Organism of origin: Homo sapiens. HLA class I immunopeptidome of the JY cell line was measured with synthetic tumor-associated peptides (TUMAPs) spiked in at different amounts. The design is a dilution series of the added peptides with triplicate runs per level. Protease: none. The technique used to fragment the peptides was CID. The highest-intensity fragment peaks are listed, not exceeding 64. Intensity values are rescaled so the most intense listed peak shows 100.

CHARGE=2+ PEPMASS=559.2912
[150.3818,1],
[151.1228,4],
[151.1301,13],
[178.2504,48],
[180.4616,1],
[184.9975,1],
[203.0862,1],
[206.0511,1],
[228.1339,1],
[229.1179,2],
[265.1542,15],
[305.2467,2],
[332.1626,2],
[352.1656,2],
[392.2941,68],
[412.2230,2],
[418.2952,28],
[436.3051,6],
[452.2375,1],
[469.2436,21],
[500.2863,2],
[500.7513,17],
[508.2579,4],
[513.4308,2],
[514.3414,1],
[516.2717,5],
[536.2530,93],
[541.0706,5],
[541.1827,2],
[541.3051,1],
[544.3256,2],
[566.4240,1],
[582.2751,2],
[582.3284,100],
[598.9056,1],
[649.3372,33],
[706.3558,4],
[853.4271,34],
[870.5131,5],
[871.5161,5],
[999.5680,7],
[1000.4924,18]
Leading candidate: AIM[Oxidation]GFIGFFV
Assignment confidence: 99%
Chemical formula: C56H80N10O12S
Calculated mass: 1116.5678 Da
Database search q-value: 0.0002
Source protein: Protein transport protein Sec61 subunit gamma (SEC61G, P60059)
Location: 45-54
Fragment annotation: 265.15 (y2+); 332.16 (b3+); 352.17 (int GFF); 412.22 (y3+); 469.24 (y4+); 508.26 (a5+); 536.25 (b5+); 582.33 (y5+); 649.34 (b6+); 706.36 (b7+); 853.43 (b8+); 1000.49 (b9+)